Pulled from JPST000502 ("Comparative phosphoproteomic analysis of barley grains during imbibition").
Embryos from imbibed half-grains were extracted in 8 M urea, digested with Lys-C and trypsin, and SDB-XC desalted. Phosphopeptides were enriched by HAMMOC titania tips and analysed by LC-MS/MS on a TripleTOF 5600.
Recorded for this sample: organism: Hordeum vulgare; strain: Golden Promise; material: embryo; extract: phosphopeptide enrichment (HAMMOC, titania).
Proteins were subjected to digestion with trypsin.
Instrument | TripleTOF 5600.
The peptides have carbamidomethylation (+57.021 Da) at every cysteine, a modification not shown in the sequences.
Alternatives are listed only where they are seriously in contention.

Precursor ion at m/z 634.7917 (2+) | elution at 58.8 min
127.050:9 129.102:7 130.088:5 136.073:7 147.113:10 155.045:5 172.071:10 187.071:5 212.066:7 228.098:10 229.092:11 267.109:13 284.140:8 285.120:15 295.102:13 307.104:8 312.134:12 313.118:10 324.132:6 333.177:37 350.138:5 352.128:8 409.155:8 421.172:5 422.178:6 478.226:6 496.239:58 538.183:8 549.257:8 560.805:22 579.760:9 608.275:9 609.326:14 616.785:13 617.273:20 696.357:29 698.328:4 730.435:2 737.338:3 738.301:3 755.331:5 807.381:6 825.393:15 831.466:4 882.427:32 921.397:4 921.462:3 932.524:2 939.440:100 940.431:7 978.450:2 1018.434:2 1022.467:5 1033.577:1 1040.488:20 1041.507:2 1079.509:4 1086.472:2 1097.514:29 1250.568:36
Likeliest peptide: GNGTGGESIYGEK (confident)
Error: +0.6 ppm | Observed mass: 1267.569 Da | Order taken from the database: G1-N2, G11-E12
What each peak is:
y1-H2O	129.102
y1-NH3	130.088
Imm-Y	136.073
y1	147.113
b2-NH3	155.045
b2	172.071
internal GE	187.071
b3-NH3	212.066
b3	229.092
b4-H2O	312.134
b4-NH3	313.118
y3	333.177
y4-H2O	478.226
y4	496.239
y11++	549.257
y5	609.326
y6	696.357
b9-H2O	755.331
y7-H2O	807.381
y7	825.393
y8	882.427
y9	939.440
y10-H2O	1022.467
y10	1040.488
y11-H2O	1079.509
y11	1097.514